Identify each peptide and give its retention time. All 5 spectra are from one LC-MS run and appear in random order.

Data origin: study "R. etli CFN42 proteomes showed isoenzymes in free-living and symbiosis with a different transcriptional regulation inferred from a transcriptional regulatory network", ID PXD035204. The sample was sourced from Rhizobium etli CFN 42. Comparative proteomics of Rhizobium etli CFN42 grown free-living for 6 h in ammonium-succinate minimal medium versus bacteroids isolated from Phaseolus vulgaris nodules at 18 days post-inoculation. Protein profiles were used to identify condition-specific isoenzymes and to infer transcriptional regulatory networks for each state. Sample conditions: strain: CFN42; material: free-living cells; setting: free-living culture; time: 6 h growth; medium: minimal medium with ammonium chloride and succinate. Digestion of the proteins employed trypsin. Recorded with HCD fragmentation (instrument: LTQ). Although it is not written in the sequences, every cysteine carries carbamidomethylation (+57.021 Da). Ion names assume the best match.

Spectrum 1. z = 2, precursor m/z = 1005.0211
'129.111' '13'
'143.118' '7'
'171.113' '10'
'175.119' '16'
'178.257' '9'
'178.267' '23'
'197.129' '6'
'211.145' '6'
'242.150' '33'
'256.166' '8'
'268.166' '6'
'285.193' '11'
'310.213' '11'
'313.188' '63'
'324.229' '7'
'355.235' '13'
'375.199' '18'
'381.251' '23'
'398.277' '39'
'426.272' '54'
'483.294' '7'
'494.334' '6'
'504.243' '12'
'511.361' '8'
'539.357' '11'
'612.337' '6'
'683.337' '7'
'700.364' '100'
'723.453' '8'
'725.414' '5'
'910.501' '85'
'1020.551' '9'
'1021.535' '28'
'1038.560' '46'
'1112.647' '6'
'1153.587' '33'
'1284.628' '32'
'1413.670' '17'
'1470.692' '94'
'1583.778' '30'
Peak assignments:
y1+ 175.12
y3+ 375.20
y4+ 504.24
y6+ 700.36
y8+ 910.50
y9+ 1038.56
y10+ 1153.59
y11+ 1284.63
y12+ 1413.67
y13+ 1470.69
y14+ 1583.78
b2+ 171.11
b3+ 242.15
b4+ 313.19
b5+ 426.27
b6+ 539.36
b8+ 725.41
y6-NH3+ 683.34
y9-H2O+ 1020.55
y9-NH3+ 1021.54
a2+ 143.12
a4+ 285.19
a5+ 398.28
a6+ 511.36
internal-PV 197.13
internal-PI 211.15
internal-LAA 256.17
internal-IPV 310.21
internal-ALIG 355.24
Peptide call: GLAALIGEMDQPIPVEAER
ID confidence: 0.99
tR = 169.9 min

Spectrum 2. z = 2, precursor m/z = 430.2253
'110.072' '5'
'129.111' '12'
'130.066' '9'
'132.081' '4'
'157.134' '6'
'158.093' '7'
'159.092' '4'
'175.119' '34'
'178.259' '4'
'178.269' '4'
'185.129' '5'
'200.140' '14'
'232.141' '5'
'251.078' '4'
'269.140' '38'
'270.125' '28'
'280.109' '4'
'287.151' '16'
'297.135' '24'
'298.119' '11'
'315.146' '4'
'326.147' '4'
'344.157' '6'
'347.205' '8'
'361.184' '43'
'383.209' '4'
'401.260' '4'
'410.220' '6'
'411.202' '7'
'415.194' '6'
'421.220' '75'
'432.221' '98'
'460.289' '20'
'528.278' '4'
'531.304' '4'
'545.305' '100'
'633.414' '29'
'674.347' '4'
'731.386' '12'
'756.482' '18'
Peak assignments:
y1+ 175.12
y3+ 361.18
y4+ 432.22
y5+ 545.31
y6+ 731.39
b2+ 315.15
y1-NH3+ 158.09
y3-NH3+ 344.16
y4-NH3+ 415.19
y5-NH3+ 528.28
b2-H2O+ 297.14
b2-NH3+ 298.12
b3-H2O+ 410.22
b3-NH3+ 411.20
a2+ 287.15
p-H2O++ 421.22
internal-LA-CO 157.13
internal-LA 185.13
imm(W) 159.09
Peptide call: QWLAGER
ID confidence: 0.99
tR = 55.7 min

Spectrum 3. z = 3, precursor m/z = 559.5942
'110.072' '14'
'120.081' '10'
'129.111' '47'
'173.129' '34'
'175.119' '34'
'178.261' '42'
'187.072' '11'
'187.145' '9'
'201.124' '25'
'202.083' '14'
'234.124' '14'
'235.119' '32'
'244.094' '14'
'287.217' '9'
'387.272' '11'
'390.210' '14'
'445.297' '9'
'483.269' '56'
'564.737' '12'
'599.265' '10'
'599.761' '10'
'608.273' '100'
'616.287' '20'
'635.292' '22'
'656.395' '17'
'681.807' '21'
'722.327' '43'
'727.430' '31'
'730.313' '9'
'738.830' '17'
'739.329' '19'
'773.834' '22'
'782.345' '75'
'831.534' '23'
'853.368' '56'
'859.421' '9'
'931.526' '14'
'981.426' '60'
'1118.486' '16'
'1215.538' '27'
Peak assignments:
y1+ 175.12
y3+ 390.21
y6+ 635.29
y7+ 722.33
y8+ 853.37
y9+ 981.43
y10+ 1118.49
y11+ 1215.54
y11++ 608.27
y12++ 681.81
y13++ 738.83
y14++ 782.35
b2+ 201.12
y11-H2O++ 599.27
y11-NH3++ 599.76
y13-NH3++ 730.31
y14-NH3++ 773.83
a2+ 173.13
internal-SN 202.08
internal-PH 235.12
imm(H) 110.07
imm(F) 120.08
y13++ 13C 739.33
Peptide call: LSNFPHQMSGGMSQR
ID confidence: 0.99
tR = 63.5 min

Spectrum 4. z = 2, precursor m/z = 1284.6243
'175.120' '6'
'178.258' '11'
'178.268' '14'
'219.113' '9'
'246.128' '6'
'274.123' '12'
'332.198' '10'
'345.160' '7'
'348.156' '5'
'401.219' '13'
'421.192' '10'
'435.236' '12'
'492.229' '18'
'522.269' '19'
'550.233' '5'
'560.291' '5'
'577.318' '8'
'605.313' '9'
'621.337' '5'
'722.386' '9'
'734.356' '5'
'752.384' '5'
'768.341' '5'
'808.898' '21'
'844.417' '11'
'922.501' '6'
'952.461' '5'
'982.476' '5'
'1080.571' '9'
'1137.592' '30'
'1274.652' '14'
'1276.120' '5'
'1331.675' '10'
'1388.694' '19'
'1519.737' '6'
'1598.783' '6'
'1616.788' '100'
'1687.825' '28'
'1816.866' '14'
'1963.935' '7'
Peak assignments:
y1+ 175.12
y3+ 435.24
y4+ 522.27
y5+ 621.34
y6+ 722.39
y8+ 922.50
y10+ 1080.57
y11+ 1137.59
y12+ 1274.65
y13+ 1331.68
y14+ 1388.69
y15+ 1519.74
y16+ 1616.79
y16++ 808.90
y17+ 1687.83
y17++ 844.42
y18+ 1816.87
y19+ 1963.94
y19++ 982.48
b2+ 219.11
b3+ 332.20
b4+ 492.23
b5+ 605.31
b6+ 752.38
b8+ 952.46
y16-H2O+ 1598.78
a5+ 577.32
p-NH3++ 1276.12
internal-LC-CO 246.13
internal-LC 274.12
internal-ALC 345.16
internal-FEA 348.16
internal-CLF 421.19
internal-CLFE 550.23
Peptide call: FALCLFEAPMGGHGGTSLTVSPYR
ID confidence: 0.99
tR = 161.0 min

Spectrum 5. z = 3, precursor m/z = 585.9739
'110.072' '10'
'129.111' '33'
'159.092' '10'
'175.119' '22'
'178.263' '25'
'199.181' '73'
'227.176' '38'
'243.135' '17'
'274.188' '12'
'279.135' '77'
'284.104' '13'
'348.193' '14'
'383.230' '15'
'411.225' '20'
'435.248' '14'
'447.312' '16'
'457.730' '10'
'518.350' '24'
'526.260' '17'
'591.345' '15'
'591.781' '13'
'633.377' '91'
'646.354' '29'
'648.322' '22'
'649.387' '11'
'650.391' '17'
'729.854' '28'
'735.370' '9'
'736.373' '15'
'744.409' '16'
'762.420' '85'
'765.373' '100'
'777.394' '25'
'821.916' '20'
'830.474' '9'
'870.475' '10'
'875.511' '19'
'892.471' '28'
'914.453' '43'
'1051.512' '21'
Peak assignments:
y1+ 175.12
y6+ 646.35
y7+ 777.39
y8+ 914.45
y8++ 457.73
y9+ 1051.51
y9++ 526.26
y10++ 591.78
y11++ 648.32
y12++ 729.85
y13++ 765.37
y14++ 821.92
b2+ 227.18
a2+ 199.18
internal-LAY 348.19
imm(H) 110.07
Peptide call: LLAYLMHHMGEVVSR
ID confidence: 0.99
tR = 122.5 min